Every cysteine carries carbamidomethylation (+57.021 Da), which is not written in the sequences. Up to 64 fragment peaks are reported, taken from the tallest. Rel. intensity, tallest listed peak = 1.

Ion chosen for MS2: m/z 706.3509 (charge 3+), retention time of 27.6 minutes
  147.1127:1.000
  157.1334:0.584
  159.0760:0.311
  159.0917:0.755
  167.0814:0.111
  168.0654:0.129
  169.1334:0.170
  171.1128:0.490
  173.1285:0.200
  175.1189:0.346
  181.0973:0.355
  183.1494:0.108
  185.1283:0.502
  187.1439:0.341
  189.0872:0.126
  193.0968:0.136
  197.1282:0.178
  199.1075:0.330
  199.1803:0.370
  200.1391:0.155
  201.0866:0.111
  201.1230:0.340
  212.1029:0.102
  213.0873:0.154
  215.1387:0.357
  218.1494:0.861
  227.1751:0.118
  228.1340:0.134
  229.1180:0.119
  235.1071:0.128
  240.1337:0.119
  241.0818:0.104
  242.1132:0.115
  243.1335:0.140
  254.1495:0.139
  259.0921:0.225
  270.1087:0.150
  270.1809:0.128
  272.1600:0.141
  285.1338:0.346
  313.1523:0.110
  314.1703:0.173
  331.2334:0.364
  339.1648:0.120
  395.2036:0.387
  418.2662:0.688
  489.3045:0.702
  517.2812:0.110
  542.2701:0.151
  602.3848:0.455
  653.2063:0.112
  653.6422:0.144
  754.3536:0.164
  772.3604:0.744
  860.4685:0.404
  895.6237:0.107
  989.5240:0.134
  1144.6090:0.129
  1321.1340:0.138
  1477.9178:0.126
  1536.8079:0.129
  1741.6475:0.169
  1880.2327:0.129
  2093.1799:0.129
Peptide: TGVHFTEPTGTEEELASLAK
Estimated probability: 0.99
Next best: none found
Modifications: none; Chemical formula: C92H145N23O34; Monoisotopic mass: 2116.0324 Da; Error: -0.7 ppm; Bonds covered: 12 of 19; Neutral mass: 2116.031 Da
Ion assignments: 147.1127 is y1+ | 157.1334 is internal LA-CO | 159.0760 is b2+ | 171.1128 is internal PT-CO | 181.0973 is internal PT-H2O | 185.1283 is internal LA | 199.1075 is internal PT | 200.1391 is y2-H2O+ | 201.1230 is y2-NH3+ | 215.1387 is internal EL-CO | 218.1494 is y2+ | 240.1337 is b3-H2O+ | 241.0818 is internal EE-H2O | 243.1335 is internal EL | 254.1495 is internal LAS-H2O | 259.0921 is internal EE | 272.1600 is internal LAS | 285.1338 is internal HF | 314.1703 is internal ELA | 331.2334 is y3+ | 395.2036 is b4+ | 418.2662 is y4+ | 489.3045 is y5+ | 542.2701 is b5+ | 602.3848 is y6+ | 754.3536 is b7-H2O+ | 772.3604 is b7+ | 860.4685 is y8+ | 989.5240 is y9+

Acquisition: Proteins were cut into peptides with trypsin. MS instrument: Q Exactive | fragmentation: HCD.